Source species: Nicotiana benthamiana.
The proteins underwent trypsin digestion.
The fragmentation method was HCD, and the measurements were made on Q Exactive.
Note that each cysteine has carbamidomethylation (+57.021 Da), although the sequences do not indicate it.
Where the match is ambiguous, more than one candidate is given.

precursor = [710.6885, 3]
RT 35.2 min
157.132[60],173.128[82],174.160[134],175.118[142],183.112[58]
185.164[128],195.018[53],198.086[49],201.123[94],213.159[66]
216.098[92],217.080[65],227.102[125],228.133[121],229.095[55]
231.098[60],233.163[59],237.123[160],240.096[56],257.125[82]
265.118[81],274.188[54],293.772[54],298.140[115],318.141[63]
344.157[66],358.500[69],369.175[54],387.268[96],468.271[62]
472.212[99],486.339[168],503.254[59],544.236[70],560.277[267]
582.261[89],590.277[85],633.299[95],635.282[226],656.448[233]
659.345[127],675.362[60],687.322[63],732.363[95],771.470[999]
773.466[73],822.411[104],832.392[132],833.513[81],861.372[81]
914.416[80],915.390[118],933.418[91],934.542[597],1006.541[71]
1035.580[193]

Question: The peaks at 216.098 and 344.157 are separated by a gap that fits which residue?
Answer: The two peaks differ by 128.059; this matches glutamine (Q), residue mass 128.059.

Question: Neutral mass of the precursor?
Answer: Mass (neutral) 2129.044 Da, computed as (m/z − 1.00728) × 3.

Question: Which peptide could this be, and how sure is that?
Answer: NTQQYPEAYTYN[Deamidated]GIVIVR
Reliability: very strong

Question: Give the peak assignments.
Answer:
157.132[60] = ?,173.128[82] = ?,174.160[134] = ?,175.118[142] = y1,183.112[58] = ?
185.164[128] = internal-IV-CO,195.018[53] = ?,198.086[49] = b2-H2O,201.123[94] = ?,213.159[66] = internal-IV
216.098[92] = b2,217.080[65] = ?,227.102[125] = internal-PE,228.133[121] = ?,229.095[55] = ?
231.098[60] = ?,233.163[59] = ?,237.123[160] = internal-YT-CO,240.096[56] = ?,257.125[82] = internal-QQ
265.118[81] = internal-YT,274.188[54] = y2,293.772[54] = ?,298.140[115] = internal-PEA,318.141[63] = ?
344.157[66] = b3,358.500[69] = ?,369.175[54] = ?,387.268[96] = y3,468.271[62] = ?
472.212[99] = b4,486.339[168] = y4,503.254[59] = ?,544.236[70] = ?,560.277[267] = ?
582.261[89] = ?,590.277[85] = ?,633.299[95] = ?,635.282[226] = b5,656.448[233] = y6
659.345[127] = ?,675.362[60] = ?,687.322[63] = ?,732.363[95] = ?,771.470[999] = y7
773.466[73] = ?,822.411[104] = ?,832.392[132] = ?,833.513[81] = ?,861.372[81] = b7
914.416[80] = b8-H2O,915.390[118] = b8-NH3,933.418[91] = ?,934.542[597] = y8,1006.541[71] = ?
1035.580[193] = y9

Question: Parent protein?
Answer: Sulfate transporter 4.1, chloroplastic-like (LOC104227828, A0A1U7WMG2, Nicotiana sylvestris), residues 519 to 536 (shared; other genes: 1).

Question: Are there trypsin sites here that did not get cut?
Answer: No missed sites.